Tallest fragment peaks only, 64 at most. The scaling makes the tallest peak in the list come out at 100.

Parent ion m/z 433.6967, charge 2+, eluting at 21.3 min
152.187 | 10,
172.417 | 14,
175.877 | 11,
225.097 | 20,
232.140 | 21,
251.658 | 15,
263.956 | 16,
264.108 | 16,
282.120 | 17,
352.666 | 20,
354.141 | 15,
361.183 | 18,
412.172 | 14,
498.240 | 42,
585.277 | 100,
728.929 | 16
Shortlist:
1) SGHSHEGR, probability 99%
Mods: none | Chemical formula: C33H51N15O13 | Theoretical neutral mass: 865.3791 Da | Matched intensity: 74% | Bonds covered: 4 of 7 | Protein match: Nipped-B-like protein (NIPBL, Q6KC79) | Location: 1131-1138 | Organism: Homo sapiens
Ion assignments: 225.097 [internal-HS], 232.140 [y2], 264.108 [b3-H2O], 282.120 [b3], 352.666 [y6-H2O 2+], 354.141 [internal-SHE], 361.183 [y3], 498.240 [y4], 585.277 [y5]

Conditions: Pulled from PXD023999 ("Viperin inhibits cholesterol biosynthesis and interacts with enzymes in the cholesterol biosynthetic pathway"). The sample analysed here came from Homo sapiens. Recorded for this sample: strain: HEK293T; material: cells; genotype: 3x-FLAG empty vector; treatment: anti-FLAG pull-down; extract: anti-FLAG immunoprecipitation. Protease for the digest: trypsin. Fragmentation by HCD; spectra measured on Orbitrap Fusion.